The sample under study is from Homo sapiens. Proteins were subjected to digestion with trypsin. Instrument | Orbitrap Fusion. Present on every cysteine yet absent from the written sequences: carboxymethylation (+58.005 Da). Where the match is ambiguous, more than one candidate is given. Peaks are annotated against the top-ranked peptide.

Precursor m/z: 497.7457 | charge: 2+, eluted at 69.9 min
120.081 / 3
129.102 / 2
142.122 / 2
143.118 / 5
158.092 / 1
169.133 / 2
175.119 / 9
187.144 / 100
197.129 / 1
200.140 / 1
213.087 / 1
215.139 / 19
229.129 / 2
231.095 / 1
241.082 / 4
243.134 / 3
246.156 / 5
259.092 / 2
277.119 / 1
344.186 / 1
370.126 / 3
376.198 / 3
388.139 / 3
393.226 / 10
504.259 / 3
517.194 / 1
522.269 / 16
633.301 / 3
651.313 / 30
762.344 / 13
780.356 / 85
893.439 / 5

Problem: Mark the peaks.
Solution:
175.119	y1 +R
246.156	y2 +A
393.226	y3 +F
522.269	y4 +E
651.313	y5 +E
780.356	y6 +E
893.439	y7 +L
215.139	b2 +TL
344.186	b3 +E
158.092	y1-NH3
229.129	y2-NH3
376.198	y3-NH3
504.259	y4-H2O
633.301	y5-H2O
762.344	y6-H2O
197.129	b2-H2O
187.144	a2
241.082	int. EE-H2O
243.134	int. LE
259.092	int. EE
277.119	int. EF
370.126	int. EEE-H2O
388.139	int. EEE
120.081	immonium F

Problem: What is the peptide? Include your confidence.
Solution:
- TLEEEFAR	very strong

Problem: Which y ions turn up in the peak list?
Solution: y1, y2, y3, y4, y5, y6 and y7.

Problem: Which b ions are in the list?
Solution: b2 and b3.

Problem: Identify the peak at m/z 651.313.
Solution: Identity of m/z 651.313: y5 - the last 5 residues (EEFAR), charge 1+.

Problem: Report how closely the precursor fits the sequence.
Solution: By calculation the m/z is 497.7456, which means an error of +0.1 ppm.